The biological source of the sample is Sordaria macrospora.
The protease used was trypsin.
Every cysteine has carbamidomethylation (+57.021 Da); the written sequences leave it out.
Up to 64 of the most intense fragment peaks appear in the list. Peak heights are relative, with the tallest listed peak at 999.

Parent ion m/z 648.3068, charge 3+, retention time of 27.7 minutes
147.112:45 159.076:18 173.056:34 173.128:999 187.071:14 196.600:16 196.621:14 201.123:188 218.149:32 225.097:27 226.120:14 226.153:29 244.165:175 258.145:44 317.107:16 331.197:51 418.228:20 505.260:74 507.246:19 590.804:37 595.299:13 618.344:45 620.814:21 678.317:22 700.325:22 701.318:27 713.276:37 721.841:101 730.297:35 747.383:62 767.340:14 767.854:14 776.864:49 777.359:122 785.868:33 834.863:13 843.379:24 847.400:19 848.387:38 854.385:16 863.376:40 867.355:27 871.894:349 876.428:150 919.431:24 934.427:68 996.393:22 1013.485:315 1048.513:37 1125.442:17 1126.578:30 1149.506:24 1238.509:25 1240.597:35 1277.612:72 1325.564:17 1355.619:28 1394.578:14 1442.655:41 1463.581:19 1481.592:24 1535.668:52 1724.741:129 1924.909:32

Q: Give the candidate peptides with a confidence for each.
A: SLGDQSDNIHEEISSSPK - very high

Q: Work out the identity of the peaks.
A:
y1	147.112
internal GD	173.056
a2	173.128
b2	201.123
y2-H2O	226.153
y2	244.165
b3	258.145
internal SDN	317.107
y3	331.197
y4	418.228
y5	505.260
y9^2	507.246
y6	618.344
y11^2	620.814
y12^2	678.317
y13^2	721.841
y7	747.383
y14-H2O^2	776.864
y14-NH3^2	777.359
y14^2	785.868
y15-NH3^2	834.863
y15^2	843.379
y16-NH3^2	863.376
y16^2	871.894
y8	876.428
y17-H2O^2	919.431
y9	1013.485
y10	1126.578
y11	1240.597
b12	1325.564
y13	1442.655

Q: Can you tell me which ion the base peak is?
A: At m/z 173.128 the ion is a2, which denotes the first 2 residues (SL), charge 1+, minus CO.